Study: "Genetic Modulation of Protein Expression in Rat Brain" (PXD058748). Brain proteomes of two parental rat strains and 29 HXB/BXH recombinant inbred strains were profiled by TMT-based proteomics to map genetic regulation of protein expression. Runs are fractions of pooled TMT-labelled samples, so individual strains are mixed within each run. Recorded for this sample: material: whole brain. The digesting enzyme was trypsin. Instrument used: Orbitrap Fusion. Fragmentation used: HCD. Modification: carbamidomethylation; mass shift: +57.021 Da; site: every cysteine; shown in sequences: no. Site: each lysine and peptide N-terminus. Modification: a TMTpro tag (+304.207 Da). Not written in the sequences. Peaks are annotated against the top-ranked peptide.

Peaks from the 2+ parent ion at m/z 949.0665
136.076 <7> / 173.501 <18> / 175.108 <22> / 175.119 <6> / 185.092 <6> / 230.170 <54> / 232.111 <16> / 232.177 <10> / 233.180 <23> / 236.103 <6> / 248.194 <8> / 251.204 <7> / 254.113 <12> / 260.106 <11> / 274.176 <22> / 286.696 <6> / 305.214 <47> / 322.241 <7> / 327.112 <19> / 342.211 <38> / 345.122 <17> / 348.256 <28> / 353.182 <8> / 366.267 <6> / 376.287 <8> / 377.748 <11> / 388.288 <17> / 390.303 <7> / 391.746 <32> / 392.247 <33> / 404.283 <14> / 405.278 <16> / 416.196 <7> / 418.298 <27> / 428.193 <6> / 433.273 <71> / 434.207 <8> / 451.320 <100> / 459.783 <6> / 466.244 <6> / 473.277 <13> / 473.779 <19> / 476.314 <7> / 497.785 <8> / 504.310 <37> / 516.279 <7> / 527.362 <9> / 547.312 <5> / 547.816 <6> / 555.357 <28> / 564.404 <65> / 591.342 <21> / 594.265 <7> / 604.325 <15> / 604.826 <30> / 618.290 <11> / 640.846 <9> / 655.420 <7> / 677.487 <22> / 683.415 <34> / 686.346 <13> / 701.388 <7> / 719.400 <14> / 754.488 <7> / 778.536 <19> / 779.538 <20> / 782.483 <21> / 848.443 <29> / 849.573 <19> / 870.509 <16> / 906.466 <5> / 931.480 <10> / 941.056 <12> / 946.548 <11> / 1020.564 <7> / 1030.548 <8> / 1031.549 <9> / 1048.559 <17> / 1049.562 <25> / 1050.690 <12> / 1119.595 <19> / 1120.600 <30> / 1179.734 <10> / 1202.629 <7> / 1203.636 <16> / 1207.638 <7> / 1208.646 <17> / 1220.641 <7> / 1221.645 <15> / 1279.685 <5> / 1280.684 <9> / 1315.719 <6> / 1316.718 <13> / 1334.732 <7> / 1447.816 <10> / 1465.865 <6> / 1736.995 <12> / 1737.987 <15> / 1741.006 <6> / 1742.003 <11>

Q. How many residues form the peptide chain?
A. It contains 12 residues.

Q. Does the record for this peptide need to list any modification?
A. No, there is none to report.

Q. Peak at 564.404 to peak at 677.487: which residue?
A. Observed 113.083, residue mass 113.084, matched to leucine or isoleucine (L/I).

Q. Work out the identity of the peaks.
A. 451.320 = y1 | 433.273 = b1 | 564.404 = y2 | 305.214 = whole tag | 504.310 = b2 | 848.443 = b5 | 677.487 = y3 | 591.342 = b3 | 1119.595 = b8 | 778.536 = y4 | 849.573 = y5 | 1048.559 = b7 | 405.278 = a1 | 719.400 = b4 | 931.480 = b6-18 | 1031.549 = b7-18+i | 1030.548 = b7-18 | 476.314 = a2 | 1020.564 = a7 | 1220.641 = b9 | 701.388 = b4-18 | 1202.629 = b9-18 | 1315.719 = b10-18

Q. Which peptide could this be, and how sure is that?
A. QASQETVATILK
Confidence: confident

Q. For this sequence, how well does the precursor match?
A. The m/z calculates to 949.0661, so the error is +0.4 ppm.

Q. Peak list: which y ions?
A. y1, y2, y3, y4 and y5.

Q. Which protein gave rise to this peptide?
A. InaD-like protein (Patj, F1MAD2), residues 1627 to 1638.

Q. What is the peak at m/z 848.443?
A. Peak m/z 848.443 -> b5: the first 5 residues (QASQE), charge 1+.